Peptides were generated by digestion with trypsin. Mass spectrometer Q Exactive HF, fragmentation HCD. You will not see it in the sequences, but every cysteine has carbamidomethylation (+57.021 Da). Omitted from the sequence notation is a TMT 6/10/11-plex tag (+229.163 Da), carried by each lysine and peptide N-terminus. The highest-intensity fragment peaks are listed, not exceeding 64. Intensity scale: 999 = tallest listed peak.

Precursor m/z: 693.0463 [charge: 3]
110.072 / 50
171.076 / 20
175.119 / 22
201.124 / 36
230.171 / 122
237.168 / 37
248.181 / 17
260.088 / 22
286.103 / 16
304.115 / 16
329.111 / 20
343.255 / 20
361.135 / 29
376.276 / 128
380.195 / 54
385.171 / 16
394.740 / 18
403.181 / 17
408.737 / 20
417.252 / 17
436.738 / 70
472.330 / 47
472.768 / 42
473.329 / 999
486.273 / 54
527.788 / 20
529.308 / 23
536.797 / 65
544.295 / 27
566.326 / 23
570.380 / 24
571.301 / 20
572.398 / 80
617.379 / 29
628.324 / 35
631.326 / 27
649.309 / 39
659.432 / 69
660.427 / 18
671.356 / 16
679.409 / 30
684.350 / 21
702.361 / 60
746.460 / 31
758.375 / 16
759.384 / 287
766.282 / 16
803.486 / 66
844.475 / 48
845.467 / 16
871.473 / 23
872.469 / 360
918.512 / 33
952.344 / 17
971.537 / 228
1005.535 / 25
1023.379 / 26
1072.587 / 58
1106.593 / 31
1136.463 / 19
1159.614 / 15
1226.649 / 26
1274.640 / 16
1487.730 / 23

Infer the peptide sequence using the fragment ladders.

Charge 3+ and m/z 693.0463 put the neutral mass of the precursor at 2076.117 Da.

The y ladder begins at 19.018 (water plus a proton) and is read from the C-terminus:
y1 376.276: +357.258 = K(+229.16)
y2 473.329: +97.053 = P
y3 572.398: +99.069 = V
y4 659.432: +87.034 = S
y5 746.460: +87.028 = S
y6 803.486: +57.026 = G
y7 918.512: +115.026 = D
y8 1005.535: +87.023 = S
y9 1106.593: +101.058 = T
Difference between MH+ and the last y ion: 970.53 = a gap that this step does not resolve

b fragments, read from the N-terminus, starting with one proton (1.007):
b? 544.295: +543.288 = a gap that may be Q + W, after taking off the terminal +229.16 (this step gives no order)
b? 631.326: +87.031 = S
b? 702.361: +71.035 = A
b? 759.384: +57.023 = G
b? 872.469: +113.085 = L/I
b? 971.537: +99.068 = V
b? 1072.587: +101.050 = T
b? 1159.614: +87.027 = S
b? 1274.640: +115.026 = D

Combined: [543.288 Da]SAGLVTSDGSSVPK. These steps give only the mass of each gap. Any L could be I.

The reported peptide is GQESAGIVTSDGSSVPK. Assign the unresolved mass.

The gap of 543.288 is (+229.16)-GQE, calculated 543.286.
Its calculated mass is 2076.110 Da, and the precursor gives 2076.117.

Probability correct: 99%
Fragment assignments:
int VT 201.124
cleaved tag 230.171
y2 2+ 237.168
int SDG 260.088
int TSD-H2O 286.103
int TSD 304.115
int TSDG 361.135
y1 376.276
int VTSD 403.181
y2 473.329
b3 544.295
y3 572.398
b4 631.326
y4 659.432
b5-H2O 684.350
b5 702.361
y5 746.460
b6 759.384
y6 803.486
a7 844.475
b7 872.469
y7 918.512
b8 971.537
y8 1005.535
b9 1072.587
y9 1106.593
b10 1159.614
b11 1274.640
b14-H2O 1487.730